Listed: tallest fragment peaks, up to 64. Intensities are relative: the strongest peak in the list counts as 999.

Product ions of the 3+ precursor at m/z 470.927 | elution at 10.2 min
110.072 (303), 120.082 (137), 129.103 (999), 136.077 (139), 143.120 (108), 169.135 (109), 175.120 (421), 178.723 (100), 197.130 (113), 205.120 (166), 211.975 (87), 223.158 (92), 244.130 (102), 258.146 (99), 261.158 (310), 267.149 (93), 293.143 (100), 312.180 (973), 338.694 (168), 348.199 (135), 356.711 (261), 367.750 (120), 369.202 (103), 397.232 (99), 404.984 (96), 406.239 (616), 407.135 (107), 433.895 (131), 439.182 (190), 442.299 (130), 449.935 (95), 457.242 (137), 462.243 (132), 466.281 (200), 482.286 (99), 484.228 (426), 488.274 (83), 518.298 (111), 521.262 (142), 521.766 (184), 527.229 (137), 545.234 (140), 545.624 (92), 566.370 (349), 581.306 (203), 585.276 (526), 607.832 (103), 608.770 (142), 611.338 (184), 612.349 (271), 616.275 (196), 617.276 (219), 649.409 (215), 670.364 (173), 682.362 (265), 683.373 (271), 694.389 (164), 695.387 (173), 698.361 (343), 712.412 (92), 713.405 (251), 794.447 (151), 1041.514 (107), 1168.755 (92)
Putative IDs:
1. AGIKPVM[Oxidation]ITGDHR	99%
Modified residues: oxidation on M7
Chemical formula: C60H103N19O18S
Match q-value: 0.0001
Order taken from the database: G2-K4, P5-V6, G10-D11
Peak assignments:
175.120  y1
312.180  y2
484.228  y4
585.276  y5
293.143  y5++
698.361  y6
1041.514  y9
521.262  y9++
670.364  y12++
566.370  b6
713.405  b7
649.409  b7-CH4SO
348.199  b7-H2O++
110.072  H immonium
521.766  y9++ isotope
Probable second peptide in the scan: RDGDTAVIDYRK (3+), giving y3 466.281, b5 545.234, y4 581.306, b6 616.275, y5 694.389

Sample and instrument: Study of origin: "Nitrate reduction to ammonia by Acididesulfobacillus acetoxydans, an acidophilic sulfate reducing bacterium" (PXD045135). The sample was taken from Acididesulfobacillus acetoxydans. Experimental condition: strain: DSM 29876; material: cells; medium: anoxic basal medium with glycerol and yeast extract; time: mid-exponential phase; treatment: sulfate as electron acceptor (20 mM sulfate). For digestion, trypsin was used. Data were collected with HCD fragmentation on Orbitrap Exploris 480.